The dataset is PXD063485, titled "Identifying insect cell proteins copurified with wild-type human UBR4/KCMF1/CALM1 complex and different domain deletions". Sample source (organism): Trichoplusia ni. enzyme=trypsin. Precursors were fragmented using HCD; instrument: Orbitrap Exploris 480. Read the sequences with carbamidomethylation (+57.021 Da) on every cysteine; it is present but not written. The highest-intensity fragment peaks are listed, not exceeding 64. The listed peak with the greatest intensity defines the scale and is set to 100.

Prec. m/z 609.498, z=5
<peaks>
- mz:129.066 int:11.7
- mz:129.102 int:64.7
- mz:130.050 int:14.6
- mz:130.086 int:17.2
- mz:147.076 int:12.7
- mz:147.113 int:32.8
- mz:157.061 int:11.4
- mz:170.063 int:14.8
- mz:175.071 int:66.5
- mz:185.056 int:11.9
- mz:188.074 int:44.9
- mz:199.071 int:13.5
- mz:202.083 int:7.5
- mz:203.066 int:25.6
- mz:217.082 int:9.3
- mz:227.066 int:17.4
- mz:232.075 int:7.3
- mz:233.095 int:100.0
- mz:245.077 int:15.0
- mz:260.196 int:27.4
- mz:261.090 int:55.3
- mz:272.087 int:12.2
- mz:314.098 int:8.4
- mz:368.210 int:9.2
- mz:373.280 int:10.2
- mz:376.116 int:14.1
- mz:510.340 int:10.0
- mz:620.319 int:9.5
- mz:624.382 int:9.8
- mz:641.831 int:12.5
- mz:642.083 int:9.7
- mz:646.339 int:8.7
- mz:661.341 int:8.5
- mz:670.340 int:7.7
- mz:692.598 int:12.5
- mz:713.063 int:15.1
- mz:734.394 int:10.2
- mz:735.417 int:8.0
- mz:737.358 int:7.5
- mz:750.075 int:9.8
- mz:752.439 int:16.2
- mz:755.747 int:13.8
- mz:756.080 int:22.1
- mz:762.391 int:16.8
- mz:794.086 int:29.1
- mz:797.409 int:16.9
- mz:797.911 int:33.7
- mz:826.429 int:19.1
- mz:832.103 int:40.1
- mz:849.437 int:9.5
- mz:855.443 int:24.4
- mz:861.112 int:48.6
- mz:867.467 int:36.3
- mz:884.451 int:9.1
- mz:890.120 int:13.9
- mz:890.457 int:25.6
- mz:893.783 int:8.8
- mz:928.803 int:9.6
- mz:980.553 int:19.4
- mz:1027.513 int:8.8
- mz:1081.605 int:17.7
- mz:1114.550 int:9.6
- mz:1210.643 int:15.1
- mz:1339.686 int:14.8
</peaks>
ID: MEDSSNDEQIRASIKEETLDQNHILK
Confidence in the match: 99%
PTMs: none | Chemical formula: C125H207N37O49S | Calculated monoisotopic mass: 3042.4564 Da | Explained intensity: 70% | Cleavages seen: 18 of 25 | Protein match: Pre-mRNA-processing factor 39 isoform X1 (LOC113504863, A0A7E5WSK8) | Location: 186-211 | Taxon: Trichoplusia ni | Observed mass: 3042.454 Da
Labelled peaks: 233.095 [a2]; 175.071 [internal SS]; 129.102 [y1-18]; 261.090 [b2]; 861.112 [y22(3+)]; 832.103 [y21(3+)]; 867.467 [y7]; 147.113 [y1]; 794.086 [y20(3+)]; 260.196 [y2]; 203.066 [internal DS]; 890.457 [y23(3+) 13C]; 756.080 [y19(3+) 13C]; 980.553 [y8]; 1081.605 [y9]; 227.066 [internal ED-18]; 130.086 [y1-17]; 752.439 [y6]; 1210.643 [y10]; 245.077 [internal ED]; 1339.686 [y11]; 376.116 [b3]; 890.120 [y23(3+)]; 755.747 [y19(3+)]; 147.076 [internal SS-28]; 185.056 [internal DS-18]; 157.061 [internal SS-18]; 734.394 [y12(2+)]; 373.280 [y3]; 510.340 [y4]; 624.382 [y5]; 217.082 [internal ED-28]; 368.210 [y6-17(2+)]; 661.341 [y11-18(2+)]; 735.417 [y6-17]; 670.340 [y11(2+)]; 202.083 [internal SN]